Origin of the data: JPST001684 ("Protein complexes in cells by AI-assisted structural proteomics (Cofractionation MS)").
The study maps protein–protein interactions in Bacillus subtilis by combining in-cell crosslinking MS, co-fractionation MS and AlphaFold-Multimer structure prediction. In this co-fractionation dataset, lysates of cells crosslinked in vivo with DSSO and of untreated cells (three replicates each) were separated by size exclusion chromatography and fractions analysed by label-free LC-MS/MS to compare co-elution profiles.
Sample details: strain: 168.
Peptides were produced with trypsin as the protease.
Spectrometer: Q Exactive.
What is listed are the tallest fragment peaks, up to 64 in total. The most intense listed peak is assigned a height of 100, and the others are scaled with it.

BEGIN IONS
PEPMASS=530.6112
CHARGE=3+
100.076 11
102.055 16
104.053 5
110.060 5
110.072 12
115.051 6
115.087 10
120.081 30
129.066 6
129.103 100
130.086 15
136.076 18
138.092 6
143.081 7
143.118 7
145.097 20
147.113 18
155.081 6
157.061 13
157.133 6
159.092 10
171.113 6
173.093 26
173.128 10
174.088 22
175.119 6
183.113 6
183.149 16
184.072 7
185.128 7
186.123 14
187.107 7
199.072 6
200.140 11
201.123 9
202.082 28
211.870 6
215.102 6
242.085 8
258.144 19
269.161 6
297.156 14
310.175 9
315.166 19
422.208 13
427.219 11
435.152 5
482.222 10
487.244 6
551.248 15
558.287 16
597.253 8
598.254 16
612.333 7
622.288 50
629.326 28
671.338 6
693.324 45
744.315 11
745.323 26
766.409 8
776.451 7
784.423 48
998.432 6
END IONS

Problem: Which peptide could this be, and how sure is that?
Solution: ATGKPLSELAAEM(+15.99)QK
Match confidence: secure
Alternative assignments: none found

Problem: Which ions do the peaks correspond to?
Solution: 147.113: y1 | 138.092: y2(2+) | 422.208: y3 | 551.248: y4 | 622.288: y5 | 693.324: y6 | 173.093: b2 | 784.423: b8 | 129.103: y1-H2O | 130.086: y1-NH3 | 258.144: y2-NH3 | 558.287: y5-CH4SO | 629.326: y6-CH4SO | 155.081: b2-H2O | 766.409: b8-H2O | 145.097: a2 | 427.219: PLSE internal | 102.055: imm E | 104.053: imm M

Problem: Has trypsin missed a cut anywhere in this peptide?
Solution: Zero missed sites.